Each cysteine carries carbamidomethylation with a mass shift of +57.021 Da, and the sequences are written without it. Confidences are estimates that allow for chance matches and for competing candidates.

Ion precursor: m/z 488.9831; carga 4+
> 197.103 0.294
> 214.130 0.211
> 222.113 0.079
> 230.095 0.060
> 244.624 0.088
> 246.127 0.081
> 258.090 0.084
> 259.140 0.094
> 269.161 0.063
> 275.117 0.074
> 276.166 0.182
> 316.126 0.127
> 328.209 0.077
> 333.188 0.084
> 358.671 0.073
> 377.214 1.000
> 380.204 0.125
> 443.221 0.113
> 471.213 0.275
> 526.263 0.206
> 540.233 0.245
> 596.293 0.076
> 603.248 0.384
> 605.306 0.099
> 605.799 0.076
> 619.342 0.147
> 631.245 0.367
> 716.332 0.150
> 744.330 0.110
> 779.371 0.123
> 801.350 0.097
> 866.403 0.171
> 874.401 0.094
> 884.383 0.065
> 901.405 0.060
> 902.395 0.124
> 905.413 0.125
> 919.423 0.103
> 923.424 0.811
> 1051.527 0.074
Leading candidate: GRPCCIGTKGSCEITTR (confidence 99%)
Modifications: only the fixed ones
Elemental formula: C76H133N27O27S3
Monoisotopic mass: 1951.9026 Da
Error: +0.3 ppm
Share of listed intensity explained: 81%
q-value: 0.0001
Measured neutral mass: 1951.903 Da
Peak identities: {"b(2)-17": 197.103, "b(2)": 214.130, "internal-PC-28": 230.095, "internal-PC": 258.090, "y(2)-17": 259.140, "y(2)": 276.166, "b(5)(2+)": 316.126, "y(3)": 377.214, "a(4)": 443.221, "b(4)": 471.213, "y(9)(2+)": 526.263, "y(11)-18(2+)": 596.293, "a(5)": 603.248, "y(5)": 619.342, "b(5)": 631.245, "a(6)": 716.332, "b(6)": 744.330, "y(6)": 779.371, "b(7)": 801.350, "y(7)": 866.403, "a(8)": 874.401, "b(8)-18": 884.383, "b(8)": 902.395, "y(8)-18": 905.413, "y(8)": 923.424, "y(9)": 1051.527}

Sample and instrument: Taxon: Homo sapiens. The sample: material: cells (anti-HA immunoprecipitate); genotype: HA-iRhom2 wild type; treatment: GFP control; medium: DMEM high glucose with 10% FBS; extract: anti-HA pull-down, on-bead tryptic digest. Proteolysis was carried out with trypsin. For these measurements the instrument was Q Exactive and fragmentation was done by HCD.